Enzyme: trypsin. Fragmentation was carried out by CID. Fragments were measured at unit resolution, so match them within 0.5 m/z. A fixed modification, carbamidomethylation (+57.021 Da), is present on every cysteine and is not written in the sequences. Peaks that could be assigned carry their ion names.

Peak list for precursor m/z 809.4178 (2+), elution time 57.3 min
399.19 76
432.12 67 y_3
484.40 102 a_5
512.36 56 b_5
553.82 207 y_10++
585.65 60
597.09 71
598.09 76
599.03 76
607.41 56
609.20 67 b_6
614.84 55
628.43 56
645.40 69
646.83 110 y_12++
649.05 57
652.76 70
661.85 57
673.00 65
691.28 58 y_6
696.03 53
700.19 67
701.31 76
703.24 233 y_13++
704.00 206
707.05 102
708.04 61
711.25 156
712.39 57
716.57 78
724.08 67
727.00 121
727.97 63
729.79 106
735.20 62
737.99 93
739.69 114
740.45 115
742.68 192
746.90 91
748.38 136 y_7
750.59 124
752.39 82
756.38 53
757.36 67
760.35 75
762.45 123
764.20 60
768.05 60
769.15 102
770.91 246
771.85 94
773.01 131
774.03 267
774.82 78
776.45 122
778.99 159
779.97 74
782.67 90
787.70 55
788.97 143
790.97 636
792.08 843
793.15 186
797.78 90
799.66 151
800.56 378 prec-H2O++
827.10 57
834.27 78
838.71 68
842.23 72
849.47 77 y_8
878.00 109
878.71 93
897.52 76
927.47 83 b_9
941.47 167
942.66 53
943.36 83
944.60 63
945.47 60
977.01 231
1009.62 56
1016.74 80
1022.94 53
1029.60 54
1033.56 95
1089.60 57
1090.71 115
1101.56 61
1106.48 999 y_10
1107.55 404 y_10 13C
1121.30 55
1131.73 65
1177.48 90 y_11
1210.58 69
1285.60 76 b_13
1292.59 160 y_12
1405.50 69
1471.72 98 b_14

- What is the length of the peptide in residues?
  A total of 15 residues.

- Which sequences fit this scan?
  VLLDAPCTGTGTVWK (prob. 99%)

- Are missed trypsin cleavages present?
  Count: 0.